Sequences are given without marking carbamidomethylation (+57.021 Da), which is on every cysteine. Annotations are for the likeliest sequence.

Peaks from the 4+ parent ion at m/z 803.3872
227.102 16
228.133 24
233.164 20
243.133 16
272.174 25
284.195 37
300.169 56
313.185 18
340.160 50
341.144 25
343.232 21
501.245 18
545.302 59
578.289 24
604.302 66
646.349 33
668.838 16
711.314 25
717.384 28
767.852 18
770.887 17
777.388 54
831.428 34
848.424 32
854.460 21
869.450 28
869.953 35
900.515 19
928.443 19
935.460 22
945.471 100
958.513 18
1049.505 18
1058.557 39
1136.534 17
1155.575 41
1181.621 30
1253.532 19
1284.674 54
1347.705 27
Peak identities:
- y5, 545.30
- y6, 646.35
- y7, 777.39
- y8, 848.42
- y9, 935.46
- y10, 1049.51
- y11, 1136.53
- b2, 243.13
- b17^2, 945.47
- int. PNQ, 340.16
Best candidate: EIPNQPPMDAHTANFLLNASNSAMTPATTR (90%)
Elemental formula: C136H216N40O46S2 | Calculated mass: 3209.5234 Da | Precursor error: -1.1 ppm | Backbone bonds with an ion: 9 of 29 | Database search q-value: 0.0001 | Protein: ATP-citrate synthase (ACLY, A0A671Y249) | Protein positions: 424-453 | Protein's organism: Sparus aurata | Measured neutral mass: 3209.520 Da

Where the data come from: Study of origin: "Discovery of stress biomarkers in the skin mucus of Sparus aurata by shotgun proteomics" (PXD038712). This sample is of Sparus aurata origin. Conditions of this sample: material: skin mucus; treatment: hypoxia. The peptides result from digestion with trypsin. Which instrument? Q Exactive.